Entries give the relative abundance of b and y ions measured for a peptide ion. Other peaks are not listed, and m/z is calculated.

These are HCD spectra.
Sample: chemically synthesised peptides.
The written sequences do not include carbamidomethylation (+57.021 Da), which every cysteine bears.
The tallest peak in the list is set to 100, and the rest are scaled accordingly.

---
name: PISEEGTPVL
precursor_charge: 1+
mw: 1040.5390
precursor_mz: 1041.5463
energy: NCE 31
msms:
  211.14: 42.3  # b2+
  298.18: 62.8  # b3+
  328.22: 100.0  # y3+
  427.22: 52.6  # b4+
  556.26: 70.5  # b5+
  613.28: 24.4  # b6+
  714.33: 68.0  # b7+

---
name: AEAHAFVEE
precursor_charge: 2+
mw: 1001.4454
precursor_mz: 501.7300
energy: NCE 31
msms:
  148.06: 100.0  # y1+
  201.09: 7.0  # b2+
  272.12: 1.0  # b3+
  277.10: 15.0  # y2+
  314.15: 3.0  # b6++
  363.68: 2.0  # b7++
  376.17: 2.0  # y3+
  409.18: 17.0  # b4+
  428.20: 2.0  # b8++
  480.22: 39.0  # b5+
  627.29: 75.0  # b6+
  726.36: 63.0  # b7+
  802.37: 2.0  # y7+
  855.40: 29.0  # b8+

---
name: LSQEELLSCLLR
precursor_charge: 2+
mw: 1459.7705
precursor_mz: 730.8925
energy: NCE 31
msms:
  175.12: 14.0  # y1+
  201.12: 6.0  # b2+
  288.20: 9.0  # y2+
  329.18: 5.0  # b3+
  401.29: 7.0  # y3+
  458.22: 9.0  # b4+
  561.32: 22.0  # y4+
  587.27: 12.0  # b5+
  630.83: 3.0  # y10++
  648.35: 100.0  # y5+
  674.35: 1.0  # y11++
  700.35: 8.0  # b6+
  761.43: 87.0  # y6+
  813.44: 2.0  # b7+
  874.52: 61.0  # y7+
  1003.56: 57.0  # y8+
  1132.60: 58.0  # y9+
  1260.66: 9.0  # y10+
  1347.69: 9.0  # y11+

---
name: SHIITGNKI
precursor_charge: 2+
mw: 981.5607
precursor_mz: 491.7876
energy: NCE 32
msms:
  225.10: 100.0  # b2+
  260.20: 11.0  # y2+
  338.18: 52.0  # b3+
  431.26: 9.0  # y4+
  448.27: 5.0  # y8++
  451.27: 10.0  # b4+
  532.31: 18.0  # y5+
  645.39: 20.0  # y6+
  723.38: 5.0  # b7+
  758.48: 24.0  # y7+